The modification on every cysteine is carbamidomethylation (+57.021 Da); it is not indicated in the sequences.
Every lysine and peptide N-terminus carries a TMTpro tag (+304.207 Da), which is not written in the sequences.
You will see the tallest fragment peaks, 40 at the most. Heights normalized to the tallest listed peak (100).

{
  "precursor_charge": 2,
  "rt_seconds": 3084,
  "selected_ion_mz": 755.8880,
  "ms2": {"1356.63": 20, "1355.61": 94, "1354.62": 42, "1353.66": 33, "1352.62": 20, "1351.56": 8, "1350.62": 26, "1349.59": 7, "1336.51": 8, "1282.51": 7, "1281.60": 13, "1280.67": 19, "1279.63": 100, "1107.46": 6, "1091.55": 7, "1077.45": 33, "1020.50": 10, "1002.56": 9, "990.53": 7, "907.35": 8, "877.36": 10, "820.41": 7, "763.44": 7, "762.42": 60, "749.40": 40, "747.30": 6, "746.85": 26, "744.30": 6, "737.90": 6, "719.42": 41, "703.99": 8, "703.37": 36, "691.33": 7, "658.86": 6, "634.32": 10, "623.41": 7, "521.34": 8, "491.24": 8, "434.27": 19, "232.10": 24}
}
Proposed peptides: {"ESLDASISGDGR": "high, 99%"}
Molecular formula: C55[13C]7H104N16[15N]2O25 | Cleavages seen: 10 of 11 | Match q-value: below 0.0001 | Protein match: WD40 domain protein beta Propeller (KY5_5701, A0A291QG87) | Species: Streptomyces formicae | Neutral mass: 1509.761 Da
Peak labels:
| m/z | ion |
|---|---|
| 232.10 | y2 +GR |
| 491.24 | y5 +SGD |
| 691.33 | y7 +SI |
| 762.42 | y8 +A |
| 877.36 | y9 +D |
| 990.53 | y10 +L |
| 1077.45 | y11 +S |
| 434.27 | b1 +E |
| 521.34 | b2 +S |
| 634.32 | b3 +L |
| 749.40 | b4 +D |
| 820.41 | b5 +A |
| 907.35 | b6 +S |
| 1020.50 | b7 +I |
| 1107.46 | b8 +S |
| 1279.63 | b10 +GD |
| 1336.51 | b11 +G |
| 744.30 | y8-H2O |
| 1002.56 | b7-H2O |
| 746.85 | precursor-H2O^2+ |
| 763.44 | y8 M+1 |
| 1280.67 | b10 M+1 |

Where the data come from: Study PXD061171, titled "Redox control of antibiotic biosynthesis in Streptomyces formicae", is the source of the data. The analysed material came from Streptomyces formicae. Recorded for this sample: material: whole-cell biomass; medium: SFM agar; time: 5 days growth. For digestion, trypsin was used. Spectra were recorded on Orbitrap Eclipse using CID fragmentation. Low-resolution MS/MS; allow 0.5 m/z on fragment masses.